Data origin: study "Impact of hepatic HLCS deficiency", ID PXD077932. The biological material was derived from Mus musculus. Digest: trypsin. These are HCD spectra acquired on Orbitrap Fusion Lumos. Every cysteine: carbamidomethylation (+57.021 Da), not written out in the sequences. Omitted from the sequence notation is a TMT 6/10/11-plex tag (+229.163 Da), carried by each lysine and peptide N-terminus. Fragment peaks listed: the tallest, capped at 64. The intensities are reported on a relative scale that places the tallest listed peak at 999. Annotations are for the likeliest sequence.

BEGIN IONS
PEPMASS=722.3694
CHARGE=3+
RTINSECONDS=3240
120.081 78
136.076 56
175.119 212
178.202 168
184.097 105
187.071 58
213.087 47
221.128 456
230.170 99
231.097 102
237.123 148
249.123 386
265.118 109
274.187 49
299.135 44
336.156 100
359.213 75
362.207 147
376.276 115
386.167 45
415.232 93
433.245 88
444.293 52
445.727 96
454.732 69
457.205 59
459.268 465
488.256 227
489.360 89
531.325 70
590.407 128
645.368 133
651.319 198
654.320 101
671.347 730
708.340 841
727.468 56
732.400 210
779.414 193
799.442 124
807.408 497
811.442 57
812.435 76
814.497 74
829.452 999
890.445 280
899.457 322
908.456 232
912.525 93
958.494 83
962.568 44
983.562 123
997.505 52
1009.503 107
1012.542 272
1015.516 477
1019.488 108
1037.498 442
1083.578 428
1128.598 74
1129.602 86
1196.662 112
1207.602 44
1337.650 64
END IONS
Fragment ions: y1 +R 175.119, y2 +V 274.187, y4 +AV 444.293, y5 +S 531.325, y6 +N 645.368, y7 +S 732.400, y8 +P 829.452, y8^2+ 415.232, y9 +E 958.494, y10 +G 1015.516, y11 +L 1128.598, b1 +E 359.213, b2 +E 488.256, b3 +Y 651.319, b4 +G 708.340, b5 +V 807.408, b6 +T 908.456, b7 +E 1037.498, b9 +LG 1207.602, y8-H2O 811.442, y10-H2O 997.505, b6-H2O 890.445, b7-H2O 1019.488, a5 779.414, a7 1009.503, GE internal 187.071, TE-H2O internal 213.087, TE internal 231.097, PSN internal 299.135, PSNS internal 386.167, PSNSA internal 457.205, immonium Y 136.076, whole tag 230.170, y11 M+1 1129.602
Match: EEYGVTELGEPSNSAVVR (high)
Elemental formula: C90[13C]4H150N23[15N]O34
Calculated mass: 2164.0851 Da
Matched intensity: 54%
Backbone bonds with an ion: 16 of 17
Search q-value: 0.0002
Observed mass: 2164.086 Da
Order not shown by the fragments: A15-V16